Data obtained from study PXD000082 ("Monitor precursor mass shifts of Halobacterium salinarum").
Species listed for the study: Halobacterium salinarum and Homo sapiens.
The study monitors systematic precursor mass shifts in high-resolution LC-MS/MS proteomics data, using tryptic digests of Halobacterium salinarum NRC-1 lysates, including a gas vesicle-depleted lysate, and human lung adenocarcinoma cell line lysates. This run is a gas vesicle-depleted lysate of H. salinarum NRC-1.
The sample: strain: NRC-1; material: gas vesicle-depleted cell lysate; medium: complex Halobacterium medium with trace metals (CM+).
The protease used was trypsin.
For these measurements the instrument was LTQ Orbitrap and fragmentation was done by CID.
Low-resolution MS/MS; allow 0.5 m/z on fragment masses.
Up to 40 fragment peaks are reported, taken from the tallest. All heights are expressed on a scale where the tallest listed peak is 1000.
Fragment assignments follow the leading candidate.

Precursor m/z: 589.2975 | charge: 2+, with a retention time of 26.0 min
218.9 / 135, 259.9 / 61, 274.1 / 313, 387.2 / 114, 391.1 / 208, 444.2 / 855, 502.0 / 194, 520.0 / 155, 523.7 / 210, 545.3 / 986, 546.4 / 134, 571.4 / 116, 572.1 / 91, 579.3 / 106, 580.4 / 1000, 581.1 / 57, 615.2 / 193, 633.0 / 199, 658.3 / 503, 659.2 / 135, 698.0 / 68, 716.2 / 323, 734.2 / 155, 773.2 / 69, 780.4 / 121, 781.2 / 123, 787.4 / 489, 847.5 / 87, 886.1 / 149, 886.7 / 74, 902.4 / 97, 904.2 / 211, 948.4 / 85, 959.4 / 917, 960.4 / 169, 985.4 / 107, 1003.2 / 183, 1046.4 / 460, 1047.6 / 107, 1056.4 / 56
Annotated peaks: 274.1 is y2 +VR | 387.2 is y3 +I | 444.2 is y4 +G | 545.3 is y5 +T | 658.3 is y6 +L | 787.4 is y7 +E | 902.4 is y8 +D | 959.4 is y9 +G | 1046.4 is y10 +S | 523.7 is y10 2+ | 218.9 is b2 +MS | 391.1 is b4 +GD | 520.0 is b5 +E | 633.0 is b6 +L | 734.2 is b7 +T | 904.2 is b9 +GI | 502.0 is b5-H2O | 615.2 is b6-H2O | 716.2 is b7-H2O | 773.2 is b8-H2O | 985.4 is b10-H2O | 580.4 is precursor-H2O 2+ | 546.4 is y5 M+1 | 659.2 is y6 M+1 | 960.4 is y9 M+1 | 1047.6 is y10 M+1
Sequence: MSGDELTGIVR
Chance of being right: 99%
PTMs: none
Elemental formula: C48H84N14O18S
Monoisotopic mass: 1176.5809 Da
Mass error: -0.4 ppm
Matched intensity: 86%
Backbone bonds with an ion: 9 of 10
From protein: CBS domain protein (VNG_2351C, Q9HMW8)
Residues: 264-274
Organism: Halobacterium salinarum
Precursor neutral mass: 1176.580 Da
Termini: one end was not made by the enzyme